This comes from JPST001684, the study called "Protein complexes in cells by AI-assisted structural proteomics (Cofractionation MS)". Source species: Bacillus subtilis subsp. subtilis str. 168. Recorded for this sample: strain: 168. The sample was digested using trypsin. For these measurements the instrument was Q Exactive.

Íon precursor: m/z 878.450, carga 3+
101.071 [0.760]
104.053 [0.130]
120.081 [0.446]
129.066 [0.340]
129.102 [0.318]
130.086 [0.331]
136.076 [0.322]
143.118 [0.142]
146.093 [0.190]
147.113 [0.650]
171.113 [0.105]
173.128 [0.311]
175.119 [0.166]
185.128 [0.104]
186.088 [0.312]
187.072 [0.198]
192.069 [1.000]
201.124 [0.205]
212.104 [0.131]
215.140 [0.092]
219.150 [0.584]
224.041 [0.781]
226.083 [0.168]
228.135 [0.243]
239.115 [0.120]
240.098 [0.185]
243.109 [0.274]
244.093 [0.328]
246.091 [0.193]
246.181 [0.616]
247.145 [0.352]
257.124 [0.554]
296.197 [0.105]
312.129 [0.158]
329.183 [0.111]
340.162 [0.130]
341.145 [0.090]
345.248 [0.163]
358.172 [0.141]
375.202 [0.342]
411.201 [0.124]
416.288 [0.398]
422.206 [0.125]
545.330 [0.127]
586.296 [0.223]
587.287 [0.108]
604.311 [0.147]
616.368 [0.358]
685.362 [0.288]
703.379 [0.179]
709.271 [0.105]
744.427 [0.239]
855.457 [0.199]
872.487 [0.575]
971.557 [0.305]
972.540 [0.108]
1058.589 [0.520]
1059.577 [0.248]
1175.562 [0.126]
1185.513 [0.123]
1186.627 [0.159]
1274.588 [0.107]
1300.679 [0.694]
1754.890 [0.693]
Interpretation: FVQQTVGQMNSINQSVQQAEAVVK [99%]
Modified residues: none
Chemical formula: C112H185N33O38S
Explained intensity: 64%
Cleavages seen: 15 of 23
Ions assigned:
101.071: immonium Q
104.053: immonium M
120.081: immonium F
129.102: y1-H2O
130.086: y1-NH3
143.118: int(AV-CO)
147.113: y1
171.113: int(AV)
173.128: y3(2+)
186.088: int(GQ)
201.124: int(TV)
219.150: a2
228.135: int(VQ)
243.109: int(NQ)
246.091: int(MN)
246.181: y2
247.145: b2
257.124: int(QQ)
329.183: int(QTV)
345.248: y3
358.172: b3-NH3
375.202: b3
416.288: y4
545.330: y5
586.296: b5-H2O
587.287: b5-NH3
604.311: b5
616.368: y6
685.362: b6-H2O
703.379: b6
744.427: y7
855.457: y8-NH3
872.487: y8
971.557: y9
1058.589: y10
1300.679: y12